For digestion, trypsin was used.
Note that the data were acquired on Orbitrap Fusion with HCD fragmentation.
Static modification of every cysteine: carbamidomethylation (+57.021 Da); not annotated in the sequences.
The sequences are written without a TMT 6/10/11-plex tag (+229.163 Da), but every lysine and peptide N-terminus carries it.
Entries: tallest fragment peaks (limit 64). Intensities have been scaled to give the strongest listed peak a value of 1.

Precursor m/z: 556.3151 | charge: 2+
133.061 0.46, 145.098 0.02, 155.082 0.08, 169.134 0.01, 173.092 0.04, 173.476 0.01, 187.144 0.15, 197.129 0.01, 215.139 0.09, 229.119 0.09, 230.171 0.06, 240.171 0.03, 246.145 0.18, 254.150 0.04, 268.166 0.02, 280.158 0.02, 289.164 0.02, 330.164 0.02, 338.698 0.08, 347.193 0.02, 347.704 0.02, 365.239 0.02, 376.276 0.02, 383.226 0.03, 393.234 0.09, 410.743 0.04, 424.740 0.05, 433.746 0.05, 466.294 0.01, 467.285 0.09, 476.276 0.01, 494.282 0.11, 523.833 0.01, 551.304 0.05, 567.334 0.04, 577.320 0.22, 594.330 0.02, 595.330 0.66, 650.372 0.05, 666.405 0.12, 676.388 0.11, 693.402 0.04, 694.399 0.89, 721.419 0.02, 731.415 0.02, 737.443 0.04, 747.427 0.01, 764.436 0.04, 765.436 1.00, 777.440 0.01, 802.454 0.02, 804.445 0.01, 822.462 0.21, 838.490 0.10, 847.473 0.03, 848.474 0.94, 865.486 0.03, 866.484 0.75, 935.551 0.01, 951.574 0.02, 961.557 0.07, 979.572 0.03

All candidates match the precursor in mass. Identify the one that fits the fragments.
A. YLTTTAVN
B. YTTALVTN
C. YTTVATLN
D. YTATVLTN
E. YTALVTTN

The answer is C. Ion matches (b and y): 3 for A, 5 for B, 10 for C, 6 for D and 4 for E.

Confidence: near certain
Peak assignments: 133.061 -> y1, 145.098 -> int(AT-CO), 155.082 -> int(AT-H2O), 173.092 -> int(AT), 187.144 -> int(TL-CO), 197.129 -> int(TL-H2O), 215.139 -> int(TL), 229.119 -> y2-NH3, 230.171 -> cleaved tag, 246.145 -> y2, 330.164 -> y3-NH3, 347.193 -> y3, 365.239 -> a1, 393.234 -> b1, 476.276 -> b2-H2O, 494.282 -> b2, 567.334 -> a3, 577.320 -> b3-H2O, 595.330 -> b3, 666.405 -> a4, 676.388 -> b4-H2O, 694.399 -> b4, 737.443 -> a5, 747.427 -> b5-H2O, 765.436 -> b5, 838.490 -> a6, 848.474 -> b6-H2O, 866.484 -> b6, 951.574 -> a7, 961.557 -> b7-H2O, 979.572 -> b7